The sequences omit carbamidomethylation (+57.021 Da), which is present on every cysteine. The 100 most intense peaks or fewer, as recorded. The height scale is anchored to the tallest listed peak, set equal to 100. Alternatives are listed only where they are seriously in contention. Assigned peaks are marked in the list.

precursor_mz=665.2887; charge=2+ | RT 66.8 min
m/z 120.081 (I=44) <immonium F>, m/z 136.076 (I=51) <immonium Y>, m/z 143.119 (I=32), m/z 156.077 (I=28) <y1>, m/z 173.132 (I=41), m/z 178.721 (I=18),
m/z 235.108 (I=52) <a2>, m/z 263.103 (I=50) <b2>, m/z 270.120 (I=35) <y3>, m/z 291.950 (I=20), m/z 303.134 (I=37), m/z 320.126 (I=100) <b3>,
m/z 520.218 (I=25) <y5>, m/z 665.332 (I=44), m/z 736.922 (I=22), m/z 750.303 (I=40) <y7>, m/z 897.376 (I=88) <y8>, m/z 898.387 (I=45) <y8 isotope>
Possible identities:
  DFGIFTESYGGH: very high
Modified residues: none
Chemical formula: C61H80N14O20
Mass error: -3.4 ppm
Cleavages seen: 7 of 11
From protein: Carboxypeptidase (AO090012000706, Q2UC77)
Position in protein: 190-201
Organism: Aspergillus oryzae

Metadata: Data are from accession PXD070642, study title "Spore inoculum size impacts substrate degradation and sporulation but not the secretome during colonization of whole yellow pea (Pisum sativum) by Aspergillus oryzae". The study covers Lathyrus oleraceus and Aspergillus oryzae RIB40. Conditions of this sample: material: aqueous extract of colonized pea; time: 7 days; medium: whole yellow pea (solid-state fermentation). Enzyme: trypsin. The experiment used Orbitrap Exploris 480 as its mass spectrometer.